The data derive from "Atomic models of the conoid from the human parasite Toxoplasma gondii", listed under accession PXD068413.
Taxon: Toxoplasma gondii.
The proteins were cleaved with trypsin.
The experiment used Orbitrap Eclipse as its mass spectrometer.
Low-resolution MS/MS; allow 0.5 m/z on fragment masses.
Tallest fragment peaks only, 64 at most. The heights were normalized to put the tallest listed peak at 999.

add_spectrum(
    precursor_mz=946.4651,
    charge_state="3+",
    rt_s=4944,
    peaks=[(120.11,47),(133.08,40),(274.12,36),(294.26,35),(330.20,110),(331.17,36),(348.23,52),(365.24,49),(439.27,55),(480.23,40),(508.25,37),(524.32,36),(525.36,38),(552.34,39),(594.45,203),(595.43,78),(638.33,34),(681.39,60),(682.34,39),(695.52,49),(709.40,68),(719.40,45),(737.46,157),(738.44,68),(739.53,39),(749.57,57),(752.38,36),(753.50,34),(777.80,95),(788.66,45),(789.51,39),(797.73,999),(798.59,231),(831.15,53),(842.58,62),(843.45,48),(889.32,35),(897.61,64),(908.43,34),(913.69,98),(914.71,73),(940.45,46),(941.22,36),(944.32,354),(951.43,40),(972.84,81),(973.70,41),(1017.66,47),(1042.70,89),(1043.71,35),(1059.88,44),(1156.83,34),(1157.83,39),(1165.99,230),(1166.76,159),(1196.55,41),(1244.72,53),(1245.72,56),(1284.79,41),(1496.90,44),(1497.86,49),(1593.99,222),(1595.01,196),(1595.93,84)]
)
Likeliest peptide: FSLC[Carbamidomethyl]PDSSGPPVPPDEIEAFTPPKPR
Certainty: confident
Calculated mass: 2836.3742 Da; Mass error: -0.3 ppm; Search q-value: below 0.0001; Protein: Uncharacterized protein (TGME49_238380, A0A125YKM9); Residues: 426-451; Protein's organism: Toxoplasma gondii; Order not shown by the fragments: F1-L3, P5-D6, P10-V12, P14-D15, E16-I17, P22-R26
Identified fragments:
b3-H2O 330.20
b4 508.25
y5 594.45
y5 isotope 595.43
y6 695.52
b15²⁺ or y22³⁺ 777.80
y14-H2O²⁺ 788.66
y14²⁺ 797.73
y7 842.58
y8 913.69
y8 isotope 914.71
y17²⁺ 944.32
b9 951.43
y18²⁺ 972.84
y9 1042.70
y9 isotope 1043.71
y20²⁺ 1059.88
y22-H2O²⁺ 1156.83
y22²⁺ 1165.99
b12 1244.72
y23²⁺ 1245.72
y11 1284.79
y13 1496.90
y13 isotope 1497.86
y14 1593.99
y14 isotope 1595.01